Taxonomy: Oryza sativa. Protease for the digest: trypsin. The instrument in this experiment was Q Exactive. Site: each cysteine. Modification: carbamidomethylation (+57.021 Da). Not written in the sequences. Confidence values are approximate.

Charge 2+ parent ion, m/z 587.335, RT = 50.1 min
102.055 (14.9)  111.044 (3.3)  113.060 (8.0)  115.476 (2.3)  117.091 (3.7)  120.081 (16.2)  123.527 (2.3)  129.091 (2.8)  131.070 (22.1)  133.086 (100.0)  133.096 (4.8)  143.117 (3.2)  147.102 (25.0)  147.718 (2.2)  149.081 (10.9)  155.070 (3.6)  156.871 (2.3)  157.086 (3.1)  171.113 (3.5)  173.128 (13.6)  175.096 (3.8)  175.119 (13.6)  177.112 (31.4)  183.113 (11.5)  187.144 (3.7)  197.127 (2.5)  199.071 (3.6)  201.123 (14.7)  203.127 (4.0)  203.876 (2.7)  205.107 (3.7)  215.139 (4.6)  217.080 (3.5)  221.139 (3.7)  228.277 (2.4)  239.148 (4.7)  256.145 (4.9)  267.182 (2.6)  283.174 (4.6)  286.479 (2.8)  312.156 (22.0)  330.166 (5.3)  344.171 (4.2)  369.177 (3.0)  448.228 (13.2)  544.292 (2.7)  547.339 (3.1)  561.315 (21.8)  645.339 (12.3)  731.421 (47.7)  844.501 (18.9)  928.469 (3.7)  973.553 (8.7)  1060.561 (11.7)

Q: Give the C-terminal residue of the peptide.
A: Arginine, written R.

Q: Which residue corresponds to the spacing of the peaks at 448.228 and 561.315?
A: A residue mass of 113.084, that of leucine or isoleucine (L/I), matches the observed gap of 113.087.

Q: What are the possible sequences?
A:
- LSELGILSWR | confident, 99%

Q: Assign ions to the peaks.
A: {"y1": 175.119, "y3": 448.228, "y4": 561.315, "y6": 731.421, "y7": 844.501, "y8": 973.553, "y9": 1060.561, "b2": 201.123, "b3": 330.166, "y2-NH3": 344.171, "y4-NH3": 544.292, "b2-H2O": 183.113, "b3-H2O": 312.156, "a2": 173.128, "imm(E)": 102.055}